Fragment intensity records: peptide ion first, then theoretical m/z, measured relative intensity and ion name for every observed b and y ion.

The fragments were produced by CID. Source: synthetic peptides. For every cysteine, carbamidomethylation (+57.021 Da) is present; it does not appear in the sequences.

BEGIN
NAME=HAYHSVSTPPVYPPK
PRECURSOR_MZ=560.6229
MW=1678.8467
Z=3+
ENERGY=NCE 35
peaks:
171.113:0.9 = y_3²⁺ | 209.103:4.4 = b_2 | 244.166:4.5 = y_2 | 252.644:0.8 = y_4²⁺ | 255.116:14.9 = b_4²⁺ | 298.632:37.2 = b_5²⁺ | 302.179:1.1 = y_5²⁺ | 341.218:26.2 = y_3 | 348.167:45.8 = b_6²⁺ | 350.705:5.3 = y_6²⁺
372.167:5.3 = b_3 | 391.683:22.5 = b_7²⁺ | 399.231:98.7 = y_7²⁺ | 442.206:22.9 = b_8²⁺ | 449.755:12.8 = y_8²⁺ | 490.733:4.2 = b_9²⁺ | 493.271:2.1 = y_9²⁺ | 504.282:9.6 = y_4 | 509.226:15.5 = b_4 | 539.259:29.5 = b_10²⁺
542.805:45.8 = y_10²⁺ | 586.322:1.0 = y_11²⁺ | 588.793:7.4 = b_11²⁺ | 596.258:11.6 = b_5 | 603.350:3.4 = y_5 | 654.851:1.5 = y_12²⁺ | 670.325:18.3 = b_12²⁺ | 695.326:12.7 = b_6 | 700.403:53.7 = y_6 | 718.852:5.7 = b_13²⁺
736.383:5.6 = y_13²⁺ | 767.378:3.4 = b_14²⁺ | 771.901:7.1 = y_14²⁺ | 782.358:4.6 = b_7 | 797.456:100.0 = y_7 | 883.406:20.2 = b_8 | 898.503:15.7 = y_8 | 980.458:0.3 = b_9 | 985.535:64.1 = y_9 | 1084.604:4.2 = y_10
1171.636:1.1 = y_11 | 1176.580:0.4 = b_11 | 1339.643:0.2 = b_12
END

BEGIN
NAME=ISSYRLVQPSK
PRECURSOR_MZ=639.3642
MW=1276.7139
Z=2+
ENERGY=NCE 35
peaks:
201.123:1.1 = b_2 | 234.145:3.7 = y_2 | 279.666:0.3 = y_5²⁺ | 288.155:1.1 = b_3 | 304.164:0.5 = b_5²⁺ | 331.198:39.0 = y_3 | 336.208:0.1 = y_6²⁺ | 410.240:0.1 = b_7²⁺ | 414.259:0.5 = y_7²⁺ | 451.219:1.2 = b_4
459.256:3.2 = y_4 | 474.269:2.9 = b_8²⁺ | 495.790:3.0 = y_8²⁺ | 522.795:3.3 = b_9²⁺ | 539.306:8.2 = y_9²⁺ | 558.325:2.3 = y_5 | 566.311:6.9 = b_10²⁺ | 582.822:8.8 = y_10²⁺ | 607.320:8.3 = b_5 | 671.409:2.6 = y_6
720.404:3.3 = b_6 | 819.472:28.6 = b_7 | 827.510:1.4 = y_7 | 947.531:100.0 = b_8 | 990.573:2.6 = y_8 | 1044.584:0.5 = b_9 | 1077.605:4.2 = y_9 | 1131.616:9.8 = b_10 | 1164.637:1.9 = y_10
END

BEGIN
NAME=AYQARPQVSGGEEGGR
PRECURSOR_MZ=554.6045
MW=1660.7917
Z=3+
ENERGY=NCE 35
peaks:
175.119:0.2 = y_1 | 209.606:0.1 = y_4²⁺ | 232.140:0.4 = y_2 | 235.108:8.1 = b_2 | 274.127:0.1 = y_5²⁺ | 289.162:2.5 = y_3 | 295.656:0.9 = b_5²⁺ | 331.149:1.1 = y_7²⁺ | 344.182:0.6 = b_6²⁺ | 363.166:6.5 = b_3
374.665:4.3 = y_8²⁺ | 408.212:2.2 = b_7²⁺ | 418.204:2.9 = y_4 | 424.199:2.4 = y_9²⁺ | 434.203:2.7 = b_4 | 457.746:18.1 = b_8²⁺ | 501.262:17.2 = b_9²⁺ | 529.773:5.3 = b_10²⁺ | 536.755:20.8 = y_11²⁺ | 547.247:1.8 = y_5
590.305:8.2 = b_5 | 604.269:6.2 = y_6 | 614.805:12.1 = y_12²⁺ | 622.805:2.8 = b_12²⁺ | 650.324:64.1 = y_13²⁺ | 661.290:11.1 = y_7 | 687.326:3.3 = b_13²⁺ | 687.357:3.3 = b_6 | 714.353:100.0 = y_14²⁺ | 715.837:2.1 = b_14²⁺
744.347:0.9 = b_15²⁺ | 748.322:10.1 = y_8 | 795.885:0.4 = y_15²⁺ | 815.416:2.2 = b_7 | 847.390:1.3 = y_9 | 914.484:3.1 = b_8 | 975.449:0.1 = y_10 | 1001.516:0.3 = b_9 | 1072.502:0.3 = y_11 | 1115.559:0.1 = b_11
END

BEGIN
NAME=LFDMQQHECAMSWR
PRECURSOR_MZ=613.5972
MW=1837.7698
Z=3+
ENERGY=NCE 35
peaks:
175.119:0.1 = y_1 | 224.619:0.1 = y_3²⁺ | 261.160:7.6 = b_2 | 290.139:0.3 = y_4²⁺ | 325.658:0.3 = y_5²⁺ | 361.198:0.9 = y_2 | 376.187:4.4 = b_3 | 405.673:0.4 = y_6²⁺ | 448.230:2.5 = y_3 | 450.705:0.4 = b_7²⁺
470.194:0.7 = y_7²⁺ | 507.227:1.8 = b_4 | 515.227:1.5 = b_8²⁺ | 538.724:3.7 = y_8²⁺ | 579.271:4.6 = y_4 | 595.242:7.6 = b_9²⁺ | 602.753:4.0 = y_9²⁺ | 630.760:1.1 = b_10²⁺ | 635.286:1.5 = b_5 | 650.308:2.3 = y_5
666.782:6.0 = y_10²⁺ | 696.281:0.7 = b_11²⁺ | 732.302:14.2 = y_11²⁺ | 739.797:1.0 = b_12²⁺ | 763.344:0.7 = b_6 | 789.816:100.0 = y_12²⁺ | 810.339:1.5 = y_6 | 863.350:19.1 = y_13²⁺ | 900.403:1.2 = b_7 | 939.381:0.6 = y_7
1029.446:0.1 = b_8 | 1076.440:0.1 = y_8 | 1204.499:0.1 = y_9 | 1260.514:0.1 = b_10
END

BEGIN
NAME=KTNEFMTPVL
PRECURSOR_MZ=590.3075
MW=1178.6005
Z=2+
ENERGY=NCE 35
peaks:
230.150:0.5 = b_2 | 231.170:1.8 = y_2 | 328.223:52.6 = y_3 | 344.193:1.2 = b_3 | 376.176:0.6 = b_6²⁺ | 429.271:43.3 = y_4 | 473.235:11.5 = b_4 | 475.226:14.0 = b_8²⁺ | 524.760:60.4 = b_9²⁺ | 560.311:5.4 = y_5
620.304:7.8 = b_5 | 707.380:12.0 = y_6 | 751.344:50.0 = b_6 | 836.422:1.4 = y_7 | 852.392:100.0 = b_7 | 949.445:0.9 = b_8 | 950.465:1.6 = y_8 | 1048.513:27.2 = b_9 | 1051.513:0.7 = y_9
END

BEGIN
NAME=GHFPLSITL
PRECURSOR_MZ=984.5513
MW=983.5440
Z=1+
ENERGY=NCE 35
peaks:
342.156:9.7 = b_3 | 346.234:0.8 = y_3 | 433.266:2.6 = y_4 | 439.209:0.7 = b_4 | 546.350:2.0 = y_5 | 552.293:11.5 = b_5 | 639.325:6.5 = b_6 | 643.403:84.7 = y_6 | 752.409:100.0 = b_7 | 790.471:52.0 = y_7
853.457:53.7 = b_8 | 927.530:1.6 = y_8
END

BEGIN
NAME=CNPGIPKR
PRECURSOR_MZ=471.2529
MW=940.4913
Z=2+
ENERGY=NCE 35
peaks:
175.119:3.3 = y_1 | 257.179:3.4 = y_4²⁺ | 275.081:30.5 = b_2 | 285.690:0.2 = y_5²⁺ | 303.214:0.5 = y_2 | 334.216:16.5 = y_6²⁺ | 372.134:1.3 = b_3 | 384.197:0.3 = b_7²⁺ | 391.238:3.9 = y_7²⁺ | 400.267:38.7 = y_3
429.155:3.9 = b_4 | 513.351:3.1 = y_4 | 542.239:12.8 = b_5 | 570.372:6.2 = y_5 | 639.292:0.2 = b_6 | 667.425:100.0 = y_6 | 767.387:0.6 = b_7 | 781.468:0.5 = y_7
END

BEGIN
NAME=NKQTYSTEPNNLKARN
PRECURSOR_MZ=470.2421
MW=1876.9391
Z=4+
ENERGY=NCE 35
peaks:
133.061:0.1 = y_1 | 186.106:0.2 = b_3²⁺ | 201.131:0.8 = y_5³⁺ | 236.629:1.7 = b_4²⁺ | 243.145:2.1 = b_2 | 277.159:0.7 = y_7³⁺ | 289.162:0.8 = y_2 | 301.193:0.9 = y_5²⁺ | 309.510:20.4 = y_8³⁺ | 318.161:16.4 = b_5²⁺
358.214:0.9 = y_6²⁺ | 360.199:1.6 = y_3 | 361.677:16.4 = b_6²⁺ | 371.204:2.3 = b_3 | 386.207:18.8 = y_10³⁺ | 412.201:6.8 = b_7²⁺ | 415.218:30.1 = y_11³⁺ | 415.236:30.1 = y_7²⁺ | 463.762:100.0 = y_8²⁺ | 472.251:0.5 = b_4
476.722:10.5 = b_8²⁺ | 488.294:1.2 = y_4 | 503.255:1.0 = y_13³⁺ | 525.249:0.9 = b_9²⁺ | 528.283:28.6 = y_9²⁺ | 530.602:0.9 = b_14³⁺ | 545.941:2.2 = y_14³⁺ | 578.807:44.6 = y_10²⁺ | 582.270:1.3 = b_10²⁺ | 582.636:1.3 = b_15³⁺
588.639:1.3 = y_15³⁺ | 601.378:1.1 = y_5 | 622.323:98.0 = y_11²⁺ | 635.315:12.6 = b_5 | 639.291:1.9 = b_11²⁺ | 695.833:0.1 = b_12²⁺ | 703.855:0.5 = y_12²⁺ | 715.421:0.4 = y_6 | 722.347:4.3 = b_6 | 754.379:0.5 = y_13²⁺
823.394:1.5 = b_7 | 882.455:0.1 = y_15²⁺ | 952.437:0.1 = b_8
END

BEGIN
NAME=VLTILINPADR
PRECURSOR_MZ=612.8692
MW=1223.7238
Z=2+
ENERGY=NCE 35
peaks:
175.119:0.5 = y_1 | 213.160:5.0 = b_2 | 290.146:1.8 = y_2 | 314.207:7.8 = b_3 | 343.185:0.1 = y_6²⁺ | 361.183:0.6 = y_3 | 399.727:4.5 = y_7²⁺ | 427.292:12.4 = b_4 | 456.269:0.5 = y_8²⁺ | 458.236:28.7 = y_4
506.793:20.0 = y_9²⁺ | 540.376:45.9 = b_5 | 563.335:1.0 = y_10²⁺ | 572.279:100.0 = y_5 | 653.460:40.5 = b_6 | 685.363:87.3 = y_6 | 767.503:11.8 = b_7 | 798.447:50.6 = y_7 | 864.555:0.3 = b_8 | 911.531:13.5 = y_8
935.592:2.4 = b_9 | 1012.579:22.4 = y_9 | 1050.619:1.8 = b_10 | 1125.663:0.3 = y_10
END

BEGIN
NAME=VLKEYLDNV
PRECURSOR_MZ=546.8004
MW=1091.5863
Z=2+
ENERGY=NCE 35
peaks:
213.160:14.7 = b_2 | 232.129:12.2 = y_2 | 317.184:0.5 = b_5²⁺ | 341.255:6.7 = b_3 | 347.156:14.2 = y_3 | 431.239:4.8 = b_7²⁺ | 460.240:43.1 = y_4 | 470.297:45.3 = b_4 | 488.261:100.0 = b_8²⁺ | 497.266:25.8 = y_8²⁺
623.304:5.3 = y_5 | 633.361:21.1 = b_5 | 746.445:33.5 = b_6 | 752.346:14.6 = y_6 | 861.472:25.6 = b_7 | 880.441:61.4 = y_7 | 975.515:12.6 = b_8 | 993.525:6.5 = y_8
END

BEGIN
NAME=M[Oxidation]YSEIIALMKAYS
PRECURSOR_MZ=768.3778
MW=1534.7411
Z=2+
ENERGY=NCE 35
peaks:
269.113:14.4 = y_2 | 311.106:8.4 = b_2 | 340.150:3.5 = y_3 | 392.207:0.8 = y_7²⁺ | 398.138:3.3 = b_3 | 468.245:38.9 = y_4 | 505.291:1.4 = y_9²⁺ | 527.181:8.8 = b_4 | 598.806:11.2 = b_10²⁺ | 599.286:57.0 = y_5
613.328:4.8 = y_11²⁺ | 634.325:100.0 = b_11²⁺ | 640.265:21.5 = b_5 | 712.370:44.5 = y_6 | 715.857:65.0 = b_12²⁺ | 753.349:25.6 = b_6 | 783.407:38.4 = y_7 | 824.386:32.0 = b_7 | 896.491:34.8 = y_8 | 937.470:44.9 = b_8
1009.575:13.9 = y_9 | 1068.510:40.3 = b_9 | 1138.618:5.4 = y_10 | 1196.605:13.1 = b_10 | 1225.650:10.9 = y_11 | 1267.642:75.7 = b_11 | 1388.713:1.5 = y_12 | 1430.706:1.4 = b_12
END

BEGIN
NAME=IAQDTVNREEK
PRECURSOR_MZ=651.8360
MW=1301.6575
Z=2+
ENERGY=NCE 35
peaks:
185.128:0.9 = b_2 | 276.155:24.6 = y_2 | 313.187:7.6 = b_3 | 338.175:0.7 = y_5²⁺ | 405.198:3.9 = y_3 | 428.214:23.8 = b_4 | 438.233:10.3 = y_7²⁺ | 449.741:0.6 = b_8²⁺ | 495.746:6.3 = y_8²⁺ | 514.262:3.1 = b_9²⁺
529.262:10.9 = b_5 | 559.775:79.7 = y_9²⁺ | 561.299:16.9 = y_4 | 578.783:8.0 = b_10²⁺ | 595.294:97.8 = y_10²⁺ | 628.330:4.9 = b_6 | 675.342:39.1 = y_5 | 742.373:1.6 = b_7 | 774.410:28.3 = y_6 | 875.458:84.6 = y_7
898.474:13.4 = b_8 | 990.485:51.2 = y_8 | 1027.517:100.0 = b_9 | 1118.544:13.2 = y_9 | 1156.559:55.9 = b_10 | 1189.581:2.2 = y_10
END